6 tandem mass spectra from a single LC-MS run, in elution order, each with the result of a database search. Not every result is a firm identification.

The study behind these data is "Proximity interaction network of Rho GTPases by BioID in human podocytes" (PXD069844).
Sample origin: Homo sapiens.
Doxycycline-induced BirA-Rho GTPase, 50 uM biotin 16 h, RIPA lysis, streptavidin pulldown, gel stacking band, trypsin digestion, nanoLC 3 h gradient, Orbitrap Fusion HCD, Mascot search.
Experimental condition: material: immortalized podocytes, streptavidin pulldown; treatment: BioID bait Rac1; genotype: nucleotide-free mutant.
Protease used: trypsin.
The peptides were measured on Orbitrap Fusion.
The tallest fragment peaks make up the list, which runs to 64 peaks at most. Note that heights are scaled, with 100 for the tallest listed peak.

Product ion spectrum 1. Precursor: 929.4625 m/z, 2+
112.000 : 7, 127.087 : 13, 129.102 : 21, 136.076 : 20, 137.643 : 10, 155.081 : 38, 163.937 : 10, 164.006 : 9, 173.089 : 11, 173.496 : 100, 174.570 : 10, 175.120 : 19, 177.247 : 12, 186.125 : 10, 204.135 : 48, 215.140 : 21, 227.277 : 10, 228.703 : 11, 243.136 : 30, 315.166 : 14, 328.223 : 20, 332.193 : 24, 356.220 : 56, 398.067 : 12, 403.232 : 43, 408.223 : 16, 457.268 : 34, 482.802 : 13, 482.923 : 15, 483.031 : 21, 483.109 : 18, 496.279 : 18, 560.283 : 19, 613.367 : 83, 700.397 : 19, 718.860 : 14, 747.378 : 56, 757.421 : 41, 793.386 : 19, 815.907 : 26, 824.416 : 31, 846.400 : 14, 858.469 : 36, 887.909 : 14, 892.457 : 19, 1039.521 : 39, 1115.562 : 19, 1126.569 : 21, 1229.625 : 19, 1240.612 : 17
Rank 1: [Formyl]-TLLTGDGGGEATGSPLAQGK (prob. 0.80)
Peaks accounted for:
112.000 : 7 (n/a), 127.087 : 13 (n/a), 129.102 : 21 (y1-H2O), 136.076 : 20 (n/a), 137.643 : 10 (n/a), 155.081 : 38 (n/a), 163.937 : 10 (n/a), 164.006 : 9 (n/a), 173.089 : 11 (n/a), 173.496 : 100 (n/a), 174.570 : 10 (n/a), 175.120 : 19 (n/a), 177.247 : 12 (n/a), 186.125 : 10 (y2-H2O), 204.135 : 48 (y2), 215.140 : 21 (a2), 227.277 : 10 (n/a), 228.703 : 11 (n/a), 243.136 : 30 (b2), 315.166 : 14 (y3-NH3), 328.223 : 20 (a3), 332.193 : 24 (y3), 356.220 : 56 (b3), 398.067 : 12 (n/a), 403.232 : 43 (y4), 408.223 : 16 (n/a), 457.268 : 34 (b4), 482.802 : 13 (n/a), 482.923 : 15 (n/a), 483.031 : 21 (n/a), 483.109 : 18 (n/a), 496.279 : 18 (b5-H2O), 560.283 : 19 (n/a), 613.367 : 83 (y6), 700.397 : 19 (y7), 718.860 : 14 (n/a), 747.378 : 56 (n/a), 757.421 : 41 (y8), 793.386 : 19 (n/a), 815.907 : 26 (n/a), 824.416 : 31 (n/a), 846.400 : 14 (n/a), 858.469 : 36 (y9), 887.909 : 14 (n/a), 892.457 : 19 (n/a), 1039.521 : 39 (n/a), 1115.562 : 19 (y12), 1126.569 : 21 (n/a), 1229.625 : 19 (y14), 1240.612 : 17 (n/a)

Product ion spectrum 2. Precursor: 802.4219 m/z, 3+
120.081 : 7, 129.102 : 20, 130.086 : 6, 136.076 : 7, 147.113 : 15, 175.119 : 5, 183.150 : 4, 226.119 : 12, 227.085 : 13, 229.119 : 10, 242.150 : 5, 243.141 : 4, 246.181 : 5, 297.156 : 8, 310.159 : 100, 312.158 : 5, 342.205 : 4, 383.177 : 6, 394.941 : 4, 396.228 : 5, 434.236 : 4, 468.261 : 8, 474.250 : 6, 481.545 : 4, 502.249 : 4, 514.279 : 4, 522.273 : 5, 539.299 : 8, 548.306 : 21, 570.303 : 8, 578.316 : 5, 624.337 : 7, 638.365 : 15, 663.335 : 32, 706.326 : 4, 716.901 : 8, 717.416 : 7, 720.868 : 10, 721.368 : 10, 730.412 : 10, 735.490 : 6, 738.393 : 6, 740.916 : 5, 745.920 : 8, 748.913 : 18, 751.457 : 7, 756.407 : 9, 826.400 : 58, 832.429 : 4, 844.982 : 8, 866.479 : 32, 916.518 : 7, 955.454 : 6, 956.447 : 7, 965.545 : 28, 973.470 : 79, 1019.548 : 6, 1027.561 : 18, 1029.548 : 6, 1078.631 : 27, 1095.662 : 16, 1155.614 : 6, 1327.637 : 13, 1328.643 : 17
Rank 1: KNPQAVLDVLK[Biotin]FYDSNTVK (prob. 0.90)
Peaks accounted for:
120.081 : 7 (imm. F), 129.102 : 20 (y1-H2O), 130.086 : 6 (y1-NH3), 136.076 : 7 (imm. Y), 147.113 : 15 (y1), 175.119 : 5 (n/a), 183.150 : 4 (n/a), 226.119 : 12 (b2-NH3), 227.085 : 13 (n/a), 229.119 : 10 (internal LD), 242.150 : 5 (n/a), 243.141 : 4 (n/a), 246.181 : 5 (y2), 297.156 : 8 (internal PQA), 310.159 : 100 (n/a), 312.158 : 5 (n/a), 342.205 : 4 (n/a), 383.177 : 6 (n/a), 394.941 : 4 (n/a), 396.228 : 5 (internal PQAV), 434.236 : 4 (n/a), 468.261 : 8 (b4), 474.250 : 6 (n/a), 481.545 : 4 (n/a), 502.249 : 4 (internal K[Biotin]F), 514.279 : 4 (n/a), 522.273 : 5 (b5-NH3), 539.299 : 8 (b5), 548.306 : 21 (y5), 570.303 : 8 (n/a), 578.316 : 5 (n/a), 624.337 : 7 (internal PQAVLD), 638.365 : 15 (b6), 663.335 : 32 (y6), 706.326 : 4 (n/a), 716.901 : 8 (b11(2+)), 717.416 : 7 (n/a), 720.868 : 10 (y10(2+)), 721.368 : 10 (y10(2+) isotope), 730.412 : 10 (n/a), 735.490 : 6 (n/a), 738.393 : 6 (n/a), 740.916 : 5 (n/a), 745.920 : 8 (n/a), 748.913 : 18 (n/a), 751.457 : 7 (b7), 756.407 : 9 (n/a), 826.400 : 58 (y7), 832.429 : 4 (n/a), 844.982 : 8 (n/a), 866.479 : 32 (b8), 916.518 : 7 (n/a), 955.454 : 6 (y8-H2O), 956.447 : 7 (y8-NH3), 965.545 : 28 (b9), 973.470 : 79 (y8), 1019.548 : 6 (n/a), 1027.561 : 18 (n/a), 1029.548 : 6 (n/a), 1078.631 : 27 (b10), 1095.662 : 16 (n/a), 1155.614 : 6 (n/a), 1327.637 : 13 (y9), 1328.643 : 17 (y9 isotope)

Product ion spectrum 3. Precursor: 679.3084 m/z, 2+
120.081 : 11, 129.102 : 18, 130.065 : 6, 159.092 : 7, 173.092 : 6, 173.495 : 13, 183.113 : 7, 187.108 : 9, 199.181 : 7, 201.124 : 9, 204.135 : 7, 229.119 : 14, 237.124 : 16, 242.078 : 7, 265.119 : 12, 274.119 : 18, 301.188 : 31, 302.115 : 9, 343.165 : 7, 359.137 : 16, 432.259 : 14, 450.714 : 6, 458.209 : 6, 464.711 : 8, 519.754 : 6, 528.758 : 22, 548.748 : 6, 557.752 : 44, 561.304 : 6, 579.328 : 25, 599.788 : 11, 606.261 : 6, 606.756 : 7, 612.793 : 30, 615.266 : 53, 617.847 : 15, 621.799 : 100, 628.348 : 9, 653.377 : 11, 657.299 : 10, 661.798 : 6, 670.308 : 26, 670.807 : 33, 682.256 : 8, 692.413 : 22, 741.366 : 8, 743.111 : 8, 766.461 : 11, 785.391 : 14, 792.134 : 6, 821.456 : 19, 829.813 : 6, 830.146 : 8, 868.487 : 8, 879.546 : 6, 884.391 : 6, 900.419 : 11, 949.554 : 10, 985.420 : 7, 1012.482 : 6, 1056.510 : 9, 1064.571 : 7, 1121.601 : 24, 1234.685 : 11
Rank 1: DWGVDVFTVPGK plus a calcium ion in place of two protons (+37.947 Da), site not determined (prob. 0.90)
Peaks accounted for:
120.081 : 11 (imm. F), 129.102 : 18 (y1-H2O), 130.065 : 6 (n/a), 159.092 : 7 (imm. W), 173.092 : 6 (n/a), 173.495 : 13 (n/a), 183.113 : 7 (n/a), 187.108 : 9 (y2-NH3), 199.181 : 7 (n/a), 201.124 : 9 (n/a), 204.135 : 7 (y2), 229.119 : 14 (n/a), 237.124 : 16 (n/a), 242.078 : 7 (n/a), 265.119 : 12 (n/a), 274.119 : 18 (a2), 301.188 : 31 (y3), 302.115 : 9 (b2), 343.165 : 7 (n/a), 359.137 : 16 (b3), 432.259 : 14 (n/a), 450.714 : 6 (y8(2+)), 458.209 : 6 (b4), 464.711 : 8 (n/a), 519.754 : 6 (y10-H2O(2+)), 528.758 : 22 (y10(2+)), 548.748 : 6 (n/a), 557.752 : 44 (n/a), 561.304 : 6 (n/a), 579.328 : 25 (n/a), 599.788 : 11 (n/a), 606.261 : 6 (n/a), 606.756 : 7 (n/a), 612.793 : 30 (y11-H2O(2+)), 615.266 : 53 (n/a), 617.847 : 15 (n/a), 621.799 : 100 (y11(2+)), 628.348 : 9 (n/a), 653.377 : 11 (n/a), 657.299 : 10 (n/a), 661.798 : 6 (n/a), 670.308 : 26 (precursor-H2O(2+)), 670.807 : 33 (precursor-H2O(2+) isotope), 682.256 : 8 (n/a), 692.413 : 22 (n/a), 741.366 : 8 (n/a), 743.111 : 8 (n/a), 766.461 : 11 (n/a), 785.391 : 14 (n/a), 792.134 : 6 (n/a), 821.456 : 19 (n/a), 829.813 : 6 (n/a), 830.146 : 8 (n/a), 868.487 : 8 (n/a), 879.546 : 6 (n/a), 884.391 : 6 (n/a), 900.419 : 11 (y8), 949.554 : 10 (n/a), 985.420 : 7 (n/a), 1012.482 : 6 (n/a), 1056.510 : 9 (y10), 1064.571 : 7 (n/a), 1121.601 : 24 (n/a), 1234.685 : 11 (n/a)

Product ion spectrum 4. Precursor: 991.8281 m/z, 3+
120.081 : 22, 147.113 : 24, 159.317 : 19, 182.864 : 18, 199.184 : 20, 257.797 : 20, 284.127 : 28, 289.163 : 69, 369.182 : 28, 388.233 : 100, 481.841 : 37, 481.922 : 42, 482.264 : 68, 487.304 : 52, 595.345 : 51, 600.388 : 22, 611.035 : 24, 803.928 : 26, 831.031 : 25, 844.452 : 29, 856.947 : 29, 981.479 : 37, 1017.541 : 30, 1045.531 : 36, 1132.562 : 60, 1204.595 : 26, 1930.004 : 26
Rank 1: IDGPVISESTPIAETIM[Oxidation]ASSNES[Formyl]LVVNR (prob. 0.35)
Peaks accounted for:
120.081 : 22 (n/a), 147.113 : 24 (n/a), 159.317 : 19 (n/a), 182.864 : 18 (n/a), 199.184 : 20 (n/a), 257.797 : 20 (n/a), 284.127 : 28 (n/a), 289.163 : 69 (y2), 369.182 : 28 (n/a), 388.233 : 100 (y3), 481.841 : 37 (n/a), 481.922 : 42 (n/a), 482.264 : 68 (b5), 487.304 : 52 (y4), 595.345 : 51 (b6), 600.388 : 22 (y5), 611.035 : 24 (n/a), 803.928 : 26 (n/a), 831.031 : 25 (n/a), 844.452 : 29 (y7), 856.947 : 29 (n/a), 981.479 : 37 (b10-H2O), 1017.541 : 30 (n/a), 1045.531 : 36 (y9), 1132.562 : 60 (y10), 1204.595 : 26 (n/a), 1930.004 : 26 (n/a)

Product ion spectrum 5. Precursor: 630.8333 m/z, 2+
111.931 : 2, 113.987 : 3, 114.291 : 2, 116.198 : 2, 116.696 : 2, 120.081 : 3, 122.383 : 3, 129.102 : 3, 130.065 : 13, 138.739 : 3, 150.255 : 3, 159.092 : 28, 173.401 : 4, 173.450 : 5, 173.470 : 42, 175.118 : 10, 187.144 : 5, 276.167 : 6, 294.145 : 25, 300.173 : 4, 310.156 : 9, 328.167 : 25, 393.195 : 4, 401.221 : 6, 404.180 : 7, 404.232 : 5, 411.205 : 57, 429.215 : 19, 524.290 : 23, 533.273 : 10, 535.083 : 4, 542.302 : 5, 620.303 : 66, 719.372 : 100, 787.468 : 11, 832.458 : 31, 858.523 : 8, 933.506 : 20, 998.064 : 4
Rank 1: [Formyl]-LWTLVSEQTR (prob. 0.85)
Peaks accounted for:
111.931 : 2 (n/a), 113.987 : 3 (n/a), 114.291 : 2 (n/a), 116.198 : 2 (n/a), 116.696 : 2 (n/a), 120.081 : 3 (n/a), 122.383 : 3 (n/a), 129.102 : 3 (n/a), 130.065 : 13 (n/a), 138.739 : 3 (n/a), 150.255 : 3 (n/a), 159.092 : 28 (imm. W), 173.401 : 4 (n/a), 173.450 : 5 (n/a), 173.470 : 42 (n/a), 175.118 : 10 (y1), 187.144 : 5 (n/a), 276.167 : 6 (y2), 294.145 : 25 (n/a), 300.173 : 4 (a2), 310.156 : 9 (b2-H2O), 328.167 : 25 (b2), 393.195 : 4 (n/a), 401.221 : 6 (a3), 404.180 : 7 (n/a), 404.232 : 5 (y3), 411.205 : 57 (b3-H2O), 429.215 : 19 (b3), 524.290 : 23 (b4-H2O), 533.273 : 10 (y4), 535.083 : 4 (n/a), 542.302 : 5 (b4), 620.303 : 66 (y5), 719.372 : 100 (y6), 787.468 : 11 (n/a), 832.458 : 31 (y7), 858.523 : 8 (n/a), 933.506 : 20 (y8), 998.064 : 4 (n/a)

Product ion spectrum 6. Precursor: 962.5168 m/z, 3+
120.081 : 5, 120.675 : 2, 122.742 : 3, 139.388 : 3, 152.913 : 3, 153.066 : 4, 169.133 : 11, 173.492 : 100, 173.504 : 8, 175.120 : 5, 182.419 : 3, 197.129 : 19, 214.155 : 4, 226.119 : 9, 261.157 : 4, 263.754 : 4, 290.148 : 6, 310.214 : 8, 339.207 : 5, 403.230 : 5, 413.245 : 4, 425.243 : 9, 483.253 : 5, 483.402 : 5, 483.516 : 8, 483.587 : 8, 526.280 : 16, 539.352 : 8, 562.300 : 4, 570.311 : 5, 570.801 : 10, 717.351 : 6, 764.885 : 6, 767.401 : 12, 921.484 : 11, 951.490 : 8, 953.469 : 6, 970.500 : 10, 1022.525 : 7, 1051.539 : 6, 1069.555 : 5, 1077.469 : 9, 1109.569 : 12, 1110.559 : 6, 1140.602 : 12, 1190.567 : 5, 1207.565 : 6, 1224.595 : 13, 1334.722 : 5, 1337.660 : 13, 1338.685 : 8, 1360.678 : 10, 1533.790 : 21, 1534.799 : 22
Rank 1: Q[Deamidated]ILGQLDGGSVAVLPVIDSTNQYLLDR (prob. 0.55); or QILGQ[Deamidated]LDGGSVAVLPVIDSTNQYLLDR (prob. 0.35)
Peaks accounted for for the first candidate:
120.081 : 5 (n/a), 120.675 : 2 (n/a), 122.742 : 3 (n/a), 139.388 : 3 (n/a), 152.913 : 3 (n/a), 153.066 : 4 (n/a), 169.133 : 11 (n/a), 173.492 : 100 (n/a), 173.504 : 8 (n/a), 175.120 : 5 (y1), 182.419 : 3 (n/a), 197.129 : 19 (n/a), 214.155 : 4 (n/a), 226.119 : 9 (n/a), 261.157 : 4 (n/a), 263.754 : 4 (n/a), 290.148 : 6 (y2), 310.214 : 8 (internal VLP), 339.207 : 5 (n/a), 403.230 : 5 (y3), 413.245 : 4 (b4), 425.243 : 9 (internal PVID), 483.253 : 5 (n/a), 483.402 : 5 (n/a), 483.516 : 8 (n/a), 483.587 : 8 (n/a), 526.280 : 16 (n/a), 539.352 : 8 (n/a), 562.300 : 4 (n/a), 570.311 : 5 (n/a), 570.801 : 10 (n/a), 717.351 : 6 (n/a), 764.885 : 6 (n/a), 767.401 : 12 (y13(2+)), 921.484 : 11 (y7), 951.490 : 8 (n/a), 953.469 : 6 (b10-NH3), 970.500 : 10 (b10), 1022.525 : 7 (y8), 1051.539 : 6 (b11-H2O), 1069.555 : 5 (b11), 1077.469 : 9 (n/a), 1109.569 : 12 (y9), 1110.559 : 6 (n/a), 1140.602 : 12 (b12), 1190.567 : 5 (n/a), 1207.565 : 6 (y10-NH3), 1224.595 : 13 (y10), 1334.722 : 5 (b14-H2O), 1337.660 : 13 (y11), 1338.685 : 8 (n/a), 1360.678 : 10 (n/a), 1533.790 : 21 (y13), 1534.799 : 22 (y13 isotope)